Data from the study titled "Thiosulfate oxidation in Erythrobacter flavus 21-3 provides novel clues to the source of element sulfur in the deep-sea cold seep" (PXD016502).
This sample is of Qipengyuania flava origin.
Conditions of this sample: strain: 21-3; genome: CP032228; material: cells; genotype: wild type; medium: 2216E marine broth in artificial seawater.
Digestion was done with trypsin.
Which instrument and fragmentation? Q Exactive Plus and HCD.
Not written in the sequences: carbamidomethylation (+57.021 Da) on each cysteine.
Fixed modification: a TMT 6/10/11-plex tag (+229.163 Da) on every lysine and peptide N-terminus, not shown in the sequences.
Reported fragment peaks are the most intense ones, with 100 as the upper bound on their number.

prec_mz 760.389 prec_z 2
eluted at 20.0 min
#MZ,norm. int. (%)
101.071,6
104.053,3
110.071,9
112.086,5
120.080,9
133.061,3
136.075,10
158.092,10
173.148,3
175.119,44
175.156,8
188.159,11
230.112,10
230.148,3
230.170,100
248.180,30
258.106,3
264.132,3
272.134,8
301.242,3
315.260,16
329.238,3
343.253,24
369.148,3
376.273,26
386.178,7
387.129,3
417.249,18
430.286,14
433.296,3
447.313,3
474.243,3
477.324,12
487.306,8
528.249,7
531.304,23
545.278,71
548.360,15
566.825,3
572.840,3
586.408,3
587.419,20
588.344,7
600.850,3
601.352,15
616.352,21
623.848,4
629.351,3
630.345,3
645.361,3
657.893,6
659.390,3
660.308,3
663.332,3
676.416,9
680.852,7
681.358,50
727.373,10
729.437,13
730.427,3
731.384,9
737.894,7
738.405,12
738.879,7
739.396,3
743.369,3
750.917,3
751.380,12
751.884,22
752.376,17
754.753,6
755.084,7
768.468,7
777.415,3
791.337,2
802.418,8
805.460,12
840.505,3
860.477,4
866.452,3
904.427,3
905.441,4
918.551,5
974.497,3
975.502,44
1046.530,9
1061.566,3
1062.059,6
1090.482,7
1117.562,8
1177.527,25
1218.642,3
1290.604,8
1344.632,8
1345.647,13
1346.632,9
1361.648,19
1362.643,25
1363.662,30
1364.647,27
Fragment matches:
| m/z | ion |
|---|---|
| 175.119 | y1 +R |
| 474.243 | y4 +ANN |
| 545.278 | y5 +A |
| 660.308 | y6 +D |
| 791.337 | y7 +M |
| 904.427 | y8 +L |
| 1090.482 | y10 +GE |
| 1177.527 | y11 +S |
| 343.253 | b1 +L |
| 430.286 | b2 +S |
| 487.306 | b3 +G |
| 616.352 | b4 +E |
| 729.437 | b5 +L |
| 860.477 | b6 +M |
| 975.502 | b7 +D |
| 1046.530 | b8 +A |
| 1117.562 | b9 +A |
| 1345.647 | b11 +NN |
| 158.092 | y1-NH3 |
| 272.134 | y2-NH3 |
| 386.178 | y3-NH3 |
| 528.249 | y5-NH3 |
| 315.260 | a1 |
| 751.380 | precursor-H2O++ |
| 751.884 | precursor-NH3++ |
| 258.106 | int. DAA |
| 104.053 | immonium M |
| 112.086 | immonium R-NH3 |
| 230.170 | tag ion |
Leading candidate: LSGELMDAANNR, probability 0.99
Modifications: only the fixed ones
Chemical formula: C59[13C]4H107N18[15N]O22S
Theoretical neutral mass: 1518.7663 Da
Share of listed intensity explained: 45%
Cleavages seen: 10 of 11
Measured neutral mass: 1518.763 Da